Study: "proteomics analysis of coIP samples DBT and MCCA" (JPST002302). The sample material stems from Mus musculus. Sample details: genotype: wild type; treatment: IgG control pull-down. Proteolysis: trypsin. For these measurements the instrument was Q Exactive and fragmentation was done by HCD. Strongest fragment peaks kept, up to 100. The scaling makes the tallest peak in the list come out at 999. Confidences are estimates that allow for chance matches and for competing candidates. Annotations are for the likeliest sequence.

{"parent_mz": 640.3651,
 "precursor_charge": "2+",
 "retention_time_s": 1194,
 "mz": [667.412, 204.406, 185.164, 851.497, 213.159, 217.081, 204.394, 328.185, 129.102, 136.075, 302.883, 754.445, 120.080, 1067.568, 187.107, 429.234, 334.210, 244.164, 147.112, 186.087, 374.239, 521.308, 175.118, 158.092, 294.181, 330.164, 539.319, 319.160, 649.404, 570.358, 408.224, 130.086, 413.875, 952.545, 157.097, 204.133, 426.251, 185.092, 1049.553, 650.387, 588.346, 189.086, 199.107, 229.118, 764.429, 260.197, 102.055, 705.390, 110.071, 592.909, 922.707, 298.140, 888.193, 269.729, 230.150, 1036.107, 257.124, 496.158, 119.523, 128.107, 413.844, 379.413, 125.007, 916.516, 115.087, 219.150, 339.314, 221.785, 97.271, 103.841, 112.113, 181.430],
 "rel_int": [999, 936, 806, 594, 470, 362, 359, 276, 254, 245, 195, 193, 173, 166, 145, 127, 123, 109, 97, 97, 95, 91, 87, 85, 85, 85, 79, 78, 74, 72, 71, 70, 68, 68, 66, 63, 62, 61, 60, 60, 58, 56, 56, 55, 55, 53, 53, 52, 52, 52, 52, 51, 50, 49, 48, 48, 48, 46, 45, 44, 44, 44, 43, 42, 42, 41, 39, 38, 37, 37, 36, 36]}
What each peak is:
* 147.112 = y1
* 260.197 = y2
* 374.239 = y3
* 570.358 = y5
* 667.412 = y6
* 334.210 = y6++
* 754.445 = y7
* 851.497 = y8
* 426.251 = y8++
* 952.545 = y9
* 1067.568 = y10
* 213.159 = b2
* 328.185 = b3
* 429.234 = b4
* 129.102 = y1-H2O
* 130.086 = y1-NH3
* 650.387 = y6-NH3
* 1049.553 = y10-H2O
* 185.164 = a2
* 157.097 = internal PS-CO
* 185.092 = internal PS
* 189.086 = internal DT-CO
* 199.107 = internal TP
* 217.081 = internal DT
* 229.118 = internal LD
* 294.181 = internal PPV
* 330.164 = internal LDT
* 408.224 = internal PPVN
* 521.308 = internal PPVNL
Match: VLDTPSPPVNLK (prob. 0.99)
Formula: C58H98N14O18
Matched intensity: 58%
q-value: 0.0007
Order taken from the database: V1-L2, P8-V9